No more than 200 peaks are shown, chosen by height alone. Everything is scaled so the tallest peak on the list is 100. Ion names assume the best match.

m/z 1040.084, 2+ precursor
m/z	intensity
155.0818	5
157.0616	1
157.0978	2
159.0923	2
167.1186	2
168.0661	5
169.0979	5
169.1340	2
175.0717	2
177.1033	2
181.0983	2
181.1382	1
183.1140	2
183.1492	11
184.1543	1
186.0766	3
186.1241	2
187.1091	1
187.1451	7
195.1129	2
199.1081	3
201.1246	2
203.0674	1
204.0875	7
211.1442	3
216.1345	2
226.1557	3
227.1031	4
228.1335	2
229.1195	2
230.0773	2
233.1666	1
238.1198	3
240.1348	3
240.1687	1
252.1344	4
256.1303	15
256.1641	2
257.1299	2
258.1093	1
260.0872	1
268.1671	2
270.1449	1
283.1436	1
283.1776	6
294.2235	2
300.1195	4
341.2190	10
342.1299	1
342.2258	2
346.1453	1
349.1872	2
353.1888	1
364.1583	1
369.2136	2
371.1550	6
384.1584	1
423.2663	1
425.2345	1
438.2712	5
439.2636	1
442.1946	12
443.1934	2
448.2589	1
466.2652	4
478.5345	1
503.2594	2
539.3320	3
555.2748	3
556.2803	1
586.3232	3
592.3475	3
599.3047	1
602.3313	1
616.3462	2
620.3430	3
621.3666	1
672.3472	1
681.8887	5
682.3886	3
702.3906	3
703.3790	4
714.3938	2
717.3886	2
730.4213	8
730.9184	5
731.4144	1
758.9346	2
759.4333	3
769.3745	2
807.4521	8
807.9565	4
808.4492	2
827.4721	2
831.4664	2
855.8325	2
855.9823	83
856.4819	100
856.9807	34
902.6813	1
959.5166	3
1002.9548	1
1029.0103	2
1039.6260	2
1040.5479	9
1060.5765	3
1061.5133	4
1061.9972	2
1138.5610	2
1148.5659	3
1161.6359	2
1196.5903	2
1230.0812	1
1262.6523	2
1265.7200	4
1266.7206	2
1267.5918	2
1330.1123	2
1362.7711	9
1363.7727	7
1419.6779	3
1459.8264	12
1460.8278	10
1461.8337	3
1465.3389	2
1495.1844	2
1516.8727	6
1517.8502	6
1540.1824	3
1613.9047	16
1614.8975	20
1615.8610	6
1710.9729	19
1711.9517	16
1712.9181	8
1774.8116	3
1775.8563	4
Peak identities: 181.1382 = y1 +R[Label:13C(6)]; 294.2235 = y2 +L; 423.2663 = y3 +E; 714.3938 = y5 +YQ; 827.4721 = y6 +I; 1265.7200 = y10; 1362.7711 = y11 +P; 681.8887 = y11 2+; 1459.8264 = y12 +P; 730.4213 = y12 2+; 1516.8727 = y13 +G; 758.9346 = y13 2+; 1613.9047 = y14 +P; 807.4521 = y14 2+; 1710.9729 = y15 +P; 855.9823 = y15 2+; 256.1303 = b3 +TGP; 369.2136 = b4 +L; 466.2652 = b5 +P; 620.3430 = b7 +PG; 717.3886 = b8 +P; 238.1198 = b3-H2O; 448.2589 = b5-H2O; 602.3313 = b7-H2O; 228.1335 = a3; 341.2190 = a4; 438.2712 = a5; 592.3475 = a7; 252.1344 = PPG internal; 268.1671 = GPL internal; 349.1872 = PPGP internal; 342.2258 = a4 iso1; 682.3886 = y11 2+ iso1; 730.9184 = y12 2+ iso1; 731.4144 = y12 2+ iso2; 759.4333 = y13 2+ iso1; 807.9565 = y14 2+ iso1; 856.4819 = y15 2+ iso1; 856.9807 = y15 2+ iso2; 1266.7206 = y10 iso1; 1363.7727 = y11 iso1; 1460.8278 = y12 iso1; 1461.8337 = y12 iso2; 1614.8975 = y14 iso1
Proposed peptides:
  TGPLPPGPPPEIVIYQELR[Label:13C(6)] [firm]
Formula: C91[13C]6H153N23O27; Cleavages seen: 12 of 18; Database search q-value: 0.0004; Protein's organism: Homo sapiens

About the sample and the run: The biological material was derived from Homo sapiens. Conditions of this sample: strain: HAP1; material: cells; dose: 5 µM; time: 4 hours; extract: diGly (ubiquitin remnant) peptide enrichment. enzyme=trypsin. The mass spectrometer used was Q Exactive Plus, with HCD as the fragmentation method.